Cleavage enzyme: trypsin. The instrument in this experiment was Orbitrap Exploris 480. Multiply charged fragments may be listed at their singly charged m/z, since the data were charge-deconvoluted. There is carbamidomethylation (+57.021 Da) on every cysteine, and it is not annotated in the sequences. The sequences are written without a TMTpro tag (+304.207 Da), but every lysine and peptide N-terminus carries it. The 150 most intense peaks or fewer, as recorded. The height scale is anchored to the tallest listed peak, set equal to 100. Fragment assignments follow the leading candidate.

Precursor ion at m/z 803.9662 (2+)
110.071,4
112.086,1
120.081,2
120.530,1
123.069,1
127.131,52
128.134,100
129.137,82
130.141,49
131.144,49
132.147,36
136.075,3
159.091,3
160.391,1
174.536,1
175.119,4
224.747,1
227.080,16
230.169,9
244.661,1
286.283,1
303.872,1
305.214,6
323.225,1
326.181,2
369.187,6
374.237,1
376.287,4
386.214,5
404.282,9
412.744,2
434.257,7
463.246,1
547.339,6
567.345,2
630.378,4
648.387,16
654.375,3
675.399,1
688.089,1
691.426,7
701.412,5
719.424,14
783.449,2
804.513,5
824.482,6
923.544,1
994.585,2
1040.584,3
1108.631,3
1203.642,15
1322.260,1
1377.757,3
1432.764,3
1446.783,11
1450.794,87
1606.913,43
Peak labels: {"175.12": "y1 +R", "386.21": "y4 +PGG", "783.45": "y8", "1040.58": "y11 +SVA", "1203.64": "y12 +Y", "404.28": "b1 +V", "567.35": "b2 +Y", "654.38": "b3 +S", "824.48": "b5 +VA", "923.54": "b6 +V", "994.59": "b7 +A", "1108.63": "b8 +N", "369.19": "y4-NH3", "376.29": "a1", "1606.91": "p", "112.09": "Imm-R-NH3", "136.08": "Imm-Y", "305.21": "cleaved tag", "127.13": "reporter ion", "128.13": "reporter ion", "129.14": "reporter ion", "130.14": "reporter ion", "131.14": "reporter ion", "132.15": "reporter ion"}
Best candidate: VYSVAVANLPGGR
Probability correct: 99%
Lower-ranked matches: n/a
PTMs: only the fixed ones
Formula: C66[13C]7H120N18[15N]2O20
Precursor error: +0.9 ppm
Share of listed intensity explained: 69%
Backbone bonds with an ion: 9 of 12
Order taken from the database: V4-A5, P10-G12